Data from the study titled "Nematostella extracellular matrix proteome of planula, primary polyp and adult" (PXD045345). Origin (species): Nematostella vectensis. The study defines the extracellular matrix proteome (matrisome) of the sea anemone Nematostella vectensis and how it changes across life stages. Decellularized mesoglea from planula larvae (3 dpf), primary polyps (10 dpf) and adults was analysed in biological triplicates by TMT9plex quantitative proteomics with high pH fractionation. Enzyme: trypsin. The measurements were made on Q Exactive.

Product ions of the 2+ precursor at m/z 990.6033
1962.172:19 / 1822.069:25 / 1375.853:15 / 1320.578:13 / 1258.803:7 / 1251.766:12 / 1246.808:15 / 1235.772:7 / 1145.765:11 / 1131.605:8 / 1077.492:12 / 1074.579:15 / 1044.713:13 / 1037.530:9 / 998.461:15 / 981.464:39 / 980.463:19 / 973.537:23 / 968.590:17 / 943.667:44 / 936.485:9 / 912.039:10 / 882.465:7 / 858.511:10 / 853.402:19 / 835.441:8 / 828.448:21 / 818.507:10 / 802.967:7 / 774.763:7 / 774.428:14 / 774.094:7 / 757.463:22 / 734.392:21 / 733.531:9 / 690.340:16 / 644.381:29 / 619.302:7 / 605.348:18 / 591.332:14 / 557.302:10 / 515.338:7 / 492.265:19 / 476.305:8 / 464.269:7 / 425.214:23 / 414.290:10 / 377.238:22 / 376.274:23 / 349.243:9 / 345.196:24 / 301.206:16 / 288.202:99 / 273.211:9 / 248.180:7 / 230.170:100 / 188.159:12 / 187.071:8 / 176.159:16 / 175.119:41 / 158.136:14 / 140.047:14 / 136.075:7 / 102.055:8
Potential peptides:
1. [+229.1629]-DFLETTTPLK[+229.1629]K[+229.1629] | very high, 99%
Modified residues: a TMT 6/10/11-plex tag on the N-terminus, a TMT 6/10/11-plex tag on K10 and a TMT 6/10/11-plex tag on K11; Calculated monoisotopic mass: 1979.1912 Da; Precursor error: +0.4 ppm; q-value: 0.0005; Source protein: VWFA domain-containing protein (NEMVEDRAFT_v1g207953, A7S7E3); Location: 3465-3475; Measured neutral mass: 1979.192 Da; Order not shown by the fragments: P8-L9
Explained peaks: 230.170 (cleaved tag); 943.667 (y4); 345.196 (b1); 376.274 (y1); 734.392 (b4); 492.265 (b2); 605.348 (b3); 1375.853 (y8); 1246.808 (y7); 1044.713 (y5); 1145.765 (y6); 818.507 (y10 2+); 1037.530 (b7); 936.485 (b6); 733.531 (y2); 102.055 (immonium E); 835.441 (b5); 802.967 (b10 2+); 464.269 (a2)